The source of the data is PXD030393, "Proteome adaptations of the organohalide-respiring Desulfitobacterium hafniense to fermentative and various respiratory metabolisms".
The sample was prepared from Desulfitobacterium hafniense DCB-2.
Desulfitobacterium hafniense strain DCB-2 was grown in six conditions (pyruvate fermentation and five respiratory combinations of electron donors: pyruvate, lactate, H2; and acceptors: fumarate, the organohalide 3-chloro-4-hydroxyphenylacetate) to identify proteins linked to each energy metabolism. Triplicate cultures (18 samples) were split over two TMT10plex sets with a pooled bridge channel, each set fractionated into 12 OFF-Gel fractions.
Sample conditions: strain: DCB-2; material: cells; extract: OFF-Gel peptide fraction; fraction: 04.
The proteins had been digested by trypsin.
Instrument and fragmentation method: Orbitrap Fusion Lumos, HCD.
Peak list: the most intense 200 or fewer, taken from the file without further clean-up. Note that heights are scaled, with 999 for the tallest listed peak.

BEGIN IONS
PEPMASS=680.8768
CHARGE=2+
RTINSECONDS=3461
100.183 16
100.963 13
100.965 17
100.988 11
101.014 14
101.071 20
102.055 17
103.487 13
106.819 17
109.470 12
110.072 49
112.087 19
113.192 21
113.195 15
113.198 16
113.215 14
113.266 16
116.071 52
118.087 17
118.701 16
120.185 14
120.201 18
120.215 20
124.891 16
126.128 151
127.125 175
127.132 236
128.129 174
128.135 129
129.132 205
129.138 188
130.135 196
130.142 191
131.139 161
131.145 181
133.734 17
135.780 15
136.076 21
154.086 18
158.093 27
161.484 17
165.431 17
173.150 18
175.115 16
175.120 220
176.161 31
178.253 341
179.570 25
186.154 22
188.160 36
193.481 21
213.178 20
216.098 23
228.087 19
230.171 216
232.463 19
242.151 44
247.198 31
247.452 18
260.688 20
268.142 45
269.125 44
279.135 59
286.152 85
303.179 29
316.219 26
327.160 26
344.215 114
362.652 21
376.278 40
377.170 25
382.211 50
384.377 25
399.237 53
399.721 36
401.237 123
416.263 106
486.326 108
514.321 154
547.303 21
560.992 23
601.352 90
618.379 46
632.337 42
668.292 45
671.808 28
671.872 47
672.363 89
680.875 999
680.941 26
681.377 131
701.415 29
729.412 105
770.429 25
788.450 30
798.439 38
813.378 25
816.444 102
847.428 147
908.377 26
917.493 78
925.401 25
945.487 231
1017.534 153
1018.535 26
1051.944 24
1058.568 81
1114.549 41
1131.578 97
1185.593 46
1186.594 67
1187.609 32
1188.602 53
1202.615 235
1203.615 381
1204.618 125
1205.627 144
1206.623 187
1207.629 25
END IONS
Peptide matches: {"[TMT6plex]-NGISQSELQR": 0.99}
Precursor mass error: +6.0 ppm
Explained intensity: 63%
Cleavages seen: 9 of 9
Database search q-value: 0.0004
Source protein: Peptidase M16 domain protein (Dhaf_3667, B8FQZ7)
Location: 325-334
Species: Desulfitobacterium hafniense
Labelled peaks: 101.071 immonium Q, 102.055 immonium E, 112.087 immonium R-NH3, 126.128 reporter ion, 127.125 reporter ion, 127.132 reporter ion, 128.129 reporter ion, 128.135 reporter ion, 129.132 reporter ion, 129.138 reporter ion, 130.135 reporter ion, 130.142 reporter ion, 131.139 reporter ion, 131.145 reporter ion, 158.093 y_1-NH3, 175.120 y_1, 230.171 cleaved tag, 286.152 y_2-NH3, 303.179 y_2, 316.219 a_1, 344.215 b_1, 399.237 y_3-NH3, 401.237 b_2, 416.263 y_3, 486.326 a_3, 514.321 b_3, 601.352 b_4, 632.337 y_5, 671.872 precursor-H2O(2+), 672.363 precursor-NH3(2+), 680.875 precursor(2+), 681.377 precursor(2+) iso1, 701.415 a_5, 729.412 b_5, 788.450 a_6, 798.439 b_6-H2O, 816.444 b_6, 847.428 y_7, 917.493 a_7, 945.487 b_7, 1017.534 y_9, 1018.535 y_9 iso1, 1058.568 b_8